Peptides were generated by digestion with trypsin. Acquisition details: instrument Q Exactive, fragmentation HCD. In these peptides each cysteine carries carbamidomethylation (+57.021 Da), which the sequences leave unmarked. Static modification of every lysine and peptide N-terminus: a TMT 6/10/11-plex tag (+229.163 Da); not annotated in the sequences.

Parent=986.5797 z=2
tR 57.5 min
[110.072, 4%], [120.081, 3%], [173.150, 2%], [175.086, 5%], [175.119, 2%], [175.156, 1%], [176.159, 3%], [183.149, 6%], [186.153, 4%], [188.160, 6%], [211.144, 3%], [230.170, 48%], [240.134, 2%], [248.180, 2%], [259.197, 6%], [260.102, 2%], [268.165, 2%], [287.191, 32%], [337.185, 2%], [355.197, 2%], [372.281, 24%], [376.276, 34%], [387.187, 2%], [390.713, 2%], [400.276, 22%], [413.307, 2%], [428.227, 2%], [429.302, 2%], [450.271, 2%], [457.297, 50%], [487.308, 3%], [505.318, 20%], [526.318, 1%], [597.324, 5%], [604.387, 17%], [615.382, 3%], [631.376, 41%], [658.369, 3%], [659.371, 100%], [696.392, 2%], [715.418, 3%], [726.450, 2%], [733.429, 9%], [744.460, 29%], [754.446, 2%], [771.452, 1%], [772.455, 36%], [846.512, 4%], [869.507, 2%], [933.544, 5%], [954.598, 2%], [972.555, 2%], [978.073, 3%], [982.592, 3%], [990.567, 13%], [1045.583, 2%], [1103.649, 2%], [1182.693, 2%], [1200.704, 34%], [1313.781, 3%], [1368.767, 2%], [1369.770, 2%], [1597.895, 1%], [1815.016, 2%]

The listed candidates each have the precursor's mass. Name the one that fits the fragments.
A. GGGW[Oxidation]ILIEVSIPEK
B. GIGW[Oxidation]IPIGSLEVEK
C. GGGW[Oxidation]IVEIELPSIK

B, that is, GIGW[Oxidation]IPIGSLEVEK. Matched b and y fragment ions: 3 for A, 18 for B and 2 for C.

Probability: 0.90
Matched peaks: 183.149 [IP-CO internal], 211.144 [IP internal], 230.170 [tag ion], 259.197 [a(1)], 260.102 [GW[Oxidation] internal], 268.165 [PIG internal], 287.191 [b(1)], 355.197 [PIGS internal], 372.281 [a(2)], 376.276 [y(1)], 387.187 [GSLE internal], 400.276 [b(2)], 429.302 [a(3)], 457.297 [b(3)], 487.308 [y(2)-H2O], 505.318 [y(2)], 597.324 [PIGSLE internal], 604.387 [y(3)], 631.376 [a(4)], 659.371 [b(4)], 715.418 [y(4)-H2O], 733.429 [y(4)], 744.460 [a(5)], 754.446 [b(5)-H2O], 772.455 [b(5)], 846.512 [y(5)], 869.507 [b(6)], 933.544 [y(6)], 954.598 [a(7)], 972.555 [y(7)-H2O], 978.073 [precursor-NH3^2], 982.592 [b(7)], 990.567 [y(7)], 1103.649 [y(8)], 1182.693 [y(9)-H2O], 1200.704 [y(9)], 1313.781 [y(10)], 1368.767 [b(11)], 1369.770 [b(11)+i]